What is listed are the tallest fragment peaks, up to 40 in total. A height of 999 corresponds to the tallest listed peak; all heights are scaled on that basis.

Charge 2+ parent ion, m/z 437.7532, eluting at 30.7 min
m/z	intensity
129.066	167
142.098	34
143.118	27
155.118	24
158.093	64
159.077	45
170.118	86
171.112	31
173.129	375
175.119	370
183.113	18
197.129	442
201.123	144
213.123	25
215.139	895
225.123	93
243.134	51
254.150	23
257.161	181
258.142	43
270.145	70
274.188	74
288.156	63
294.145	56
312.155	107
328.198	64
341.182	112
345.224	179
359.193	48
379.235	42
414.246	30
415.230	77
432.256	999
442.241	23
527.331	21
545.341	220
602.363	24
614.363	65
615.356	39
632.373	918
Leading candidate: EISLSAVR
Estimated confidence: 99%
Other contenders: nothing close
Mods: none; Molecular formula: C37H67N11O13; Explained intensity: 82%; Bonds covered: 6 of 7; Measured neutral mass: 873.492 Da; Stretches of unproven order: E1-I2
Ion assignments: 143.118 internal AV-CO, 158.093 y1-NH3, 159.077 internal SA, 171.112 internal AV, 173.129 internal IS-CO, 175.119 y1, 183.113 internal IS-H2O, 201.123 internal IS, 215.139 a2, 225.123 b2-H2O, 243.134 b2, 257.161 y2-NH3, 270.145 internal SLS-H2O, 274.188 y2, 288.156 internal SLS, 312.155 b3-H2O, 328.198 y3-NH3, 345.224 y3, 359.193 internal SLSA, 414.246 y4-H2O, 415.230 y4-NH3, 432.256 y4, 527.331 y5-H2O, 545.341 y5, 614.363 y6-H2O, 632.373 y6

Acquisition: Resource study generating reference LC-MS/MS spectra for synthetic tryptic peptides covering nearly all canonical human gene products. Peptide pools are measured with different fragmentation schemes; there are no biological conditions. Conditions of this sample: run type: standard. Fragmented using HCD. The sample consists of synthetic peptides.